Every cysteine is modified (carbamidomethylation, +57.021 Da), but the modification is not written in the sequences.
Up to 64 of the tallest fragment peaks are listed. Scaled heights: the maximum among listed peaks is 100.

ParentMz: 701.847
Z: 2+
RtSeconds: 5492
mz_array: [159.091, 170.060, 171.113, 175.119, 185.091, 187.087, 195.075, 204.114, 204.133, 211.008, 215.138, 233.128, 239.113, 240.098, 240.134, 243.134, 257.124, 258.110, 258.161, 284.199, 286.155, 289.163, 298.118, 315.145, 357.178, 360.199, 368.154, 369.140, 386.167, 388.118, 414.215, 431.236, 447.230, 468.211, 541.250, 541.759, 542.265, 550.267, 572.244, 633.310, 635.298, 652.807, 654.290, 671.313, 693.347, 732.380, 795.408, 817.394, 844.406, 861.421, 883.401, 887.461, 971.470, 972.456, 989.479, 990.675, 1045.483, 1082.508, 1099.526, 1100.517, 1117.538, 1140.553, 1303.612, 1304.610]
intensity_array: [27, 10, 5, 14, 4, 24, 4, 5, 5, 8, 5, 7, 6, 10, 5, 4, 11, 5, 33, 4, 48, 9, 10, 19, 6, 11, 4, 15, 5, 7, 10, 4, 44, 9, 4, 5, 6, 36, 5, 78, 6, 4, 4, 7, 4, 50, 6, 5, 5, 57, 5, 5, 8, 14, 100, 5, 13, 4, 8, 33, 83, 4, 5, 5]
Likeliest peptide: VWQQEVWSANR
Assignment confidence: 99%
Modified residues: none; Calculated mass: 1401.6789 Da; Cleavages seen: 10 of 10; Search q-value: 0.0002; Organism: Aquifex aeolicus; Observed mass: 1401.679 Da
Peak assignments:
  159.091 imm. W
  175.119 y1
  240.098 int(QE-H2O)
  257.124 int(QQ)
  258.110 int(QE)
  258.161 a2
  286.155 b2
  289.163 y2
  315.145 int(WQ)
  357.178 int(QEV)
  360.199 y3
  368.154 int(QQE-H2O)
  386.167 int(QQE)
  414.215 b3
  447.230 y4
  550.267 y9-H2O^2
  572.244 int(WQQE)
  633.310 y5
  654.290 b5-NH3
  671.313 b5
  732.380 y6
  861.421 y7
  971.470 y8-H2O
  972.456 y8-NH3
  989.479 y8
  1099.526 y9-H2O
  1100.517 y9-NH3
  1117.538 y9
  1303.612 y10
  1304.610 y10 M+1

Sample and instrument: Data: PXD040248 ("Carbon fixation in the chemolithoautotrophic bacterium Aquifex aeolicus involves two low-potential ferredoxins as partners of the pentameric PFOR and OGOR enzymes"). Sample species: Aquifex aeolicus. Sample details: strain: VF5; material: cells; medium: SME mineral medium with thiosulfate under H2/CO2; time: late exponential phase; extract: total protein extract (5% SDS), S-Trap digestion. enzyme=trypsin. These are HCD spectra acquired on Q Exactive.